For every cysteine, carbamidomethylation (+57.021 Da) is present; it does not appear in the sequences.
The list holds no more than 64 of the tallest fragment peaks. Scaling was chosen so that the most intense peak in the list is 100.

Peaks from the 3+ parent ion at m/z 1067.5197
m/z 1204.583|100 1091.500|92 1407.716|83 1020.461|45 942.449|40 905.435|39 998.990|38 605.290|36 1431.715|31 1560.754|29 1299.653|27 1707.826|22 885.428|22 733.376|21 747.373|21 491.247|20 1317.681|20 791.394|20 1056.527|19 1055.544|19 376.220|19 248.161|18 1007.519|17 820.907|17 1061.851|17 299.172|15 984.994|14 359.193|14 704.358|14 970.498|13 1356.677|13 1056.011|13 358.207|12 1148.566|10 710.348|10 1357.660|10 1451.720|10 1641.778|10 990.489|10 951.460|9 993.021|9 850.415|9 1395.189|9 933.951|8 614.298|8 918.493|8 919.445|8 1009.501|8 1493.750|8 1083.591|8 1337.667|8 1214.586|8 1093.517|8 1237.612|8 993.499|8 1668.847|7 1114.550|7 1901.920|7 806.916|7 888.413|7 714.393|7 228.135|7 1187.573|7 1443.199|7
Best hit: GQINNSIKDLTDGHFENILADNSVNDQTK
Certainty: 99%
PTMs: none
Mass error: -0.3 ppm
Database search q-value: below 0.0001
Protein: Serpin B5 (SERPINB5, P36952)
Residues: 130-158
Organism: Homo sapiens
Stretches of unproven order: G1-I3, I7-D9, T11-D12, T28-K29
Fragment annotation: 228.135 -> internal-IN | 248.161 -> y2 | 299.172 -> b3 | 358.207 -> y3-18 | 359.193 -> y3-17 | 376.220 -> y3 | 491.247 -> y4 | 605.290 -> y5 | 614.298 -> b6 | 704.358 -> y6 | 710.348 -> b7-17 | 747.373 -> b14^2 | 791.394 -> y7 | 820.907 -> b15^2 | 885.428 -> b16^2 | 888.413 -> y8-17 | 905.435 -> y8 | 942.449 -> b17^2 | 951.460 -> y17^2 | 970.498 -> b9 | 990.489 -> b18-17^2 | 998.990 -> b18^2 | 1020.461 -> y9 | 1055.544 -> b19^2 | 1061.851 -> p-17^3 | 1083.591 -> b10 | 1091.500 -> y10 | 1148.566 -> b21^2 | 1204.583 -> y11 | 1299.653 -> b12 | 1317.681 -> y12 | 1337.667 -> y24^2 | 1356.677 -> b13 | 1431.715 -> y13 | 1443.199 -> y26-17^2 | 1493.750 -> b14 | 1560.754 -> y14 | 1707.826 -> y15 | 1901.920 -> y17

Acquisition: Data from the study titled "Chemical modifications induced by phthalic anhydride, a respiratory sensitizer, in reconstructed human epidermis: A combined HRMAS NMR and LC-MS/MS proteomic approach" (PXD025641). The sample was obtained from Homo sapiens. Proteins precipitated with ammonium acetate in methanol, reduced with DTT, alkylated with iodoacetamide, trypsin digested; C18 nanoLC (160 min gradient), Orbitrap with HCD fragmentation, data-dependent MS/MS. The sample: material: reconstructed human epidermis; treatment: phthalic anhydride (13C). Proteins were cut into peptides with trypsin. Data were collected on Q Exactive HF.